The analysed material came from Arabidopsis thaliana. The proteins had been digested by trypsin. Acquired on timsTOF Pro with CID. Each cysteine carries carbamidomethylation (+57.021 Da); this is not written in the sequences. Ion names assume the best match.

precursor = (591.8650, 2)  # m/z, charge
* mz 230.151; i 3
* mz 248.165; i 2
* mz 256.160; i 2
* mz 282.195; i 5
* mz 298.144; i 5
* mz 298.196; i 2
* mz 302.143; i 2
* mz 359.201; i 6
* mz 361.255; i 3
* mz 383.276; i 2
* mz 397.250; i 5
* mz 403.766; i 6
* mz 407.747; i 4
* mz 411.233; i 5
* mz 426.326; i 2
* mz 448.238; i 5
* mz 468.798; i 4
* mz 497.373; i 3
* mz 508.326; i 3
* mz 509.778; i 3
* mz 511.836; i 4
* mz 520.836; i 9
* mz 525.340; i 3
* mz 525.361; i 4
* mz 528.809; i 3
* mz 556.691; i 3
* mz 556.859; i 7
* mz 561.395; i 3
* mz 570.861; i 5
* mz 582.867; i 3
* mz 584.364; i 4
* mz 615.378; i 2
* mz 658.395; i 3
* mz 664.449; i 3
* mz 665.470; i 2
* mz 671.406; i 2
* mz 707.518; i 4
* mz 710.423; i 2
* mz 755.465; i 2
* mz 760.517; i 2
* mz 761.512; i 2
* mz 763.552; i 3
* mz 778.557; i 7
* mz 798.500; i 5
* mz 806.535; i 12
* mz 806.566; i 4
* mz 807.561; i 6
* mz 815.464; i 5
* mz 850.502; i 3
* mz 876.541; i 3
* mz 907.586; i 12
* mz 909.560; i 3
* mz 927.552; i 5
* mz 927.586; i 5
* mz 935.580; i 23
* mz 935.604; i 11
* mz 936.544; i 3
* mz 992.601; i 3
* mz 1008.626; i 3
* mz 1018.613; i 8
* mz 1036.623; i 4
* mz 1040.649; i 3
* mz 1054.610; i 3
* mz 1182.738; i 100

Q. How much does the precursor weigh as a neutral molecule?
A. 1181.715 Da, which is the difference m/z − 1.00728 multiplied by 2.

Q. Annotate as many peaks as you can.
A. 1182.738: p | 935.580: b9 | 806.535: b8 | 907.586: a9 | 520.836: y9^2 | 1018.613: b10-18 | 403.766: b8^2 | 359.201: y3-18 | 927.552: y8 | 448.238: y4 | 407.747: y7^2 | 1036.623: b10 | 511.836: y9-18^2 | 525.361: b5 | 508.326: b5-17 | 909.560: y8-18 | 1040.649: y9 | 582.867: p-18^2 | 230.151: y2-18 | 1008.626: a10 | 658.395: y6 | 248.165: y2

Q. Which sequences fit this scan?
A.
- AALLRPLAETK	high, 99%

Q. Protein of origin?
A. Small ribosomal subunit protein uS9m (RPS9M, Q8L6Z4), residues 346 to 356; it is shared, with other genes numbering 2.

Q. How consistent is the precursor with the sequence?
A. The theoretical m/z is 591.8639, which gives an error of +1.9 ppm.